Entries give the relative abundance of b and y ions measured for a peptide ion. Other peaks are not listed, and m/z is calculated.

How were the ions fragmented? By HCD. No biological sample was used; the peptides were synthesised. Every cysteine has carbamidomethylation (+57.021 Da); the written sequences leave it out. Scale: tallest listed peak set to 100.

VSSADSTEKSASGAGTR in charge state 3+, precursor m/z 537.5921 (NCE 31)
187.108 17 b2
274.643 4 y6++
333.188 3 y3
461.247 10 y5
532.770 6 y11++
548.279 11 y6
576.286 16 y12++
619.316 7 y7
633.800 20 y13++
669.318 16 y14++
706.348 13 y8
712.834 87 y15++
756.350 100 y16++
834.443 4 y9

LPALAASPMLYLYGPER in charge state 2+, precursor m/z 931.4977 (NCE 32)
175.119 10 y1
211.144 22 b2
282.181 96 b3
395.265 14 b4
401.214 2 y3
458.236 10 y4
466.302 12 b5
537.340 9 b6
621.299 8 y5
734.369 8 y13++
734.383 8 y6
897.446 12 y7
1010.531 8 y8
1141.571 8 y9
1238.624 100 y10
1325.656 66 y11
1396.693 65 y12
1467.730 53 y13
1580.814 16 y14
1651.851 19 y15

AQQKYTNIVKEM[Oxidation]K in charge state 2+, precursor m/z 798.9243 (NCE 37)
147.113 18 y1
200.103 100 b2
294.148 50 y2
328.162 43 b3
423.191 18 y3
551.286 46 y4
619.320 20 b5
650.354 17 y5
834.410 20 b7
1141.592 24 y9

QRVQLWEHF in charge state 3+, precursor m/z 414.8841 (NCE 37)
166.086 100 y1
285.167 12 b2
303.145 49 y2
384.235 30 b3
512.294 15 b4

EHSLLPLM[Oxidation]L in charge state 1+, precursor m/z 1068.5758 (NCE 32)
267.109 51 b2
279.137 36 y2
354.141 66 b3
467.225 65 b4
489.274 100 y4
580.309 84 b5
602.358 21 y5

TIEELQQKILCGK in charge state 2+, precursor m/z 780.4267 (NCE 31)
147.113 17 y1
204.134 55 y2
215.139 73 b2
344.182 34 b3
364.165 100 y3
473.224 56 b4
477.249 72 y4
544.318 16 y9++
586.308 15 b5
590.333 41 y5
608.840 30 y10++
673.361 95 y11++
714.367 13 b6
718.428 44 y6
729.903 16 y12++
842.425 17 b7
846.487 41 y7
970.520 10 b8
974.545 58 y8
1083.604 32 b9
1087.629 51 y9
1196.688 18 b10
1216.672 36 y10
1345.714 61 y11
1356.719 4 b11
1413.741 4 b12

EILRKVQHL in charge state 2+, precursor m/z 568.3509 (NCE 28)
269.161 28 y2
397.219 4 y3
447.288 4 y7++
502.804 100 b8++
503.830 5 y8++
512.319 40 b4
640.414 4 b5
739.482 12 b6
867.541 37 b7
893.568 4 y7

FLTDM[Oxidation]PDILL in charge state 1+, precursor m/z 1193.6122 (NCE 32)
245.186 8 y2
261.160 43 b2
358.270 6 y3
362.207 16 b3
477.234 56 b4
570.350 92 y5
624.270 100 b5
717.385 8 y6
721.323 3 b6
836.349 48 b7
949.434 37 b8
1062.518 10 b9

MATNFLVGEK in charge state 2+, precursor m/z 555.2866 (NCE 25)
147.113 8 y1
203.085 54 b2
276.155 2 y2
304.133 11 b3
333.177 30 y3
346.703 1 y6++
403.724 2 y7++
418.175 3 b4
432.245 17 y4
454.248 16 y8++
489.766 4 y9++
545.329 20 y5
565.244 4 b5
678.328 2 b6
692.398 24 y6
777.396 3 b7
806.441 31 y7
907.488 100 y8
963.460 1 b9
978.525 46 y9

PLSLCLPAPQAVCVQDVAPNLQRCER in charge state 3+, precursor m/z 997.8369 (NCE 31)
175.119 5 y1
211.144 10 b2
298.176 14 b3
411.260 5 b4
571.291 9 b5
572.288 2 y9++
621.822 4 y10++
684.375 7 b6
852.465 1 b8
872.914 2 y14++
957.967 2 y16++
1070.523 18 y18++
1106.042 5 y19++
1154.568 100 y20++
1211.110 14 y21++
1242.637 8 y10
1291.125 14 y22++
1347.667 4 y23++
1391.183 9 y24++

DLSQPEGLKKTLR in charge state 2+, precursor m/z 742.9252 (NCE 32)
175.119 9 y1
229.118 35 b2
288.203 2 y2
316.150 10 b3
389.251 7 y3
408.277 4 y7++
444.209 2 b4
472.798 2 y8++
517.346 8 y4
521.324 58 y9++
541.262 1 b5
585.354 2 y10++
628.870 15 y11++
645.441 9 y5
685.412 7 y12++
758.525 3 y6
815.546 17 y7
944.589 8 y8
1041.641 100 y9
1096.600 1 b10
1169.700 4 y10
1256.732 5 y11

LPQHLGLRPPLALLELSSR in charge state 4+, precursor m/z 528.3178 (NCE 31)
175.095 1 y3++
175.119 5 y1
211.144 2 b2
231.637 3 y4++
238.634 1 b4++
262.151 7 y2
338.207 1 b9+++
339.203 2 b3
349.183 38 y3
352.701 3 y6++
370.557 1 b10+++
408.252 2 b11+++
409.243 1 y7++
431.931 3 b12+++
458.280 1 b8++
462.267 53 y4
476.262 9 b4
506.806 3 b9++
555.333 4 b10++
589.346 7 b5
591.310 64 y5
611.875 16 b11++
634.042 2 y17+++
646.367 2 b6
647.393 100 b12++
666.393 44 y18+++
676.406 3 y12++
703.935 68 b13++
732.948 2 y13++
759.451 1 b7
760.477 12 b14++
761.459 28 y14++
817.478 3 y7
818.001 15 y15++
824.998 11 b15++
886.531 20 y16++
888.515 2 y8
915.552 3 b8
950.560 1 y17++
1195.704 1 y11
1293.779 2 b12
1406.863 1 b13

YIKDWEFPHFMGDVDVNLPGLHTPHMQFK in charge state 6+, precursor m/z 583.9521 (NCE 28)
147.113 4 y1
277.155 4 b2
294.181 8 y2
394.200 2 y6++
418.203 2 b6++
422.240 4 y3
431.557 23 y11+++
444.723 2 y7++
455.221 1 b10+++
469.252 1 y12+++
491.737 2 b7++
507.266 2 y13+++
513.253 8 y8++
520.277 5 b4
553.280 7 y4
556.250 2 b13+++
569.795 3 y9++
598.306 11 y10++
608.793 2 b9++
646.832 100 y11++
682.327 4 b10++
690.339 4 y5
703.374 6 y12++
747.847 4 b11++
760.396 5 y13++
776.358 2 b12++
787.392 18 y6
833.872 35 b13++
835.398 13 b6
883.406 9 b14++
888.440 8 y7
916.977 1 y16++
940.919 34 b15++
982.467 6 b7
990.453 5 b16++
1025.499 4 y8
1026.486 2 b26+++
1079.520 1 b8
1216.579 1 b9
1363.647 1 b10

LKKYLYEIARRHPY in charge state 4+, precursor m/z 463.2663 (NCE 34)
182.081 100 y1
242.186 4 b2
279.134 25 y2
400.220 5 y6++
402.212 3 y9+++
416.193 4 y3
456.762 23 y7++
521.283 57 y8++
533.345 6 b4
536.960 4 y12+++
572.294 12 y4
579.658 11 y13+++
602.815 64 y9++
659.357 19 y10++
740.888 38 y11++
804.936 17 y12++